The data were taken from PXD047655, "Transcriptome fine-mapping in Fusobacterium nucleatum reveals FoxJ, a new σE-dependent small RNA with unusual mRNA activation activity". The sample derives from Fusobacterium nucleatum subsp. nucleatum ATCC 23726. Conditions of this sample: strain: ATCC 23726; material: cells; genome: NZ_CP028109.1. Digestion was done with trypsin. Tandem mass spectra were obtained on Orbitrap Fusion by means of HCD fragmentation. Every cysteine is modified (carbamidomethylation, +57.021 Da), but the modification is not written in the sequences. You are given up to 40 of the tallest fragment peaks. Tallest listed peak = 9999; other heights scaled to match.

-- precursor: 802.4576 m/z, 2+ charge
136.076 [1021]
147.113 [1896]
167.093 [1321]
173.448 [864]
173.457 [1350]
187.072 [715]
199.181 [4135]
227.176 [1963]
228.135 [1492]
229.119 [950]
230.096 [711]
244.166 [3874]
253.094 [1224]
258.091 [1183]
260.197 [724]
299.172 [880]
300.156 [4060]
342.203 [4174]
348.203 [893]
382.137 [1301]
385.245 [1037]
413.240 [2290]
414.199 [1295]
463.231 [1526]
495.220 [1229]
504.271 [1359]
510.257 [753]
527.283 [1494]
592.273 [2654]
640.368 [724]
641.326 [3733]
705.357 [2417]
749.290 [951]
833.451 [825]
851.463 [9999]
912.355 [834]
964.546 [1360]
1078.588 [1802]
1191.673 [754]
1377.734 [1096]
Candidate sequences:
#1 ILDALNIPIHDELK	0.99
Chemical formula: C73H122N18O22
Theoretical neutral mass: 1602.8981 Da
Precursor mass error: +1.6 ppm
Cleavages seen: 10 of 13
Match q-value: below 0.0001
From protein: Uncharacterized protein (HMPREF0397_1753, D5REW8)
Location: 70-83
Taxon: Fusobacterium nucleatum
Residues the ladder does not order: P8-I9, D11-E12
Fragment matches: y1 147.113, int. DA 187.072, a2 199.181, b2 227.176, int. LN 228.135, int. LD 229.119, int. HD 253.094, y2 260.197, int. ALN 299.172, int. LDA 300.156, b3 342.203, int. PIH 348.203, int. HDE 382.137, a4 385.245, b4 413.240, int. DALN 414.199, int. PIHD 463.231, int. IHDE 495.220, y4 504.271, int. PIHDE 592.273, b6 640.368, y5 641.326, int. PIHDEL 705.357, y7-H2O 833.451, y7 851.463, y8 964.546, y9 1078.588, y10 1191.673, y12 1377.734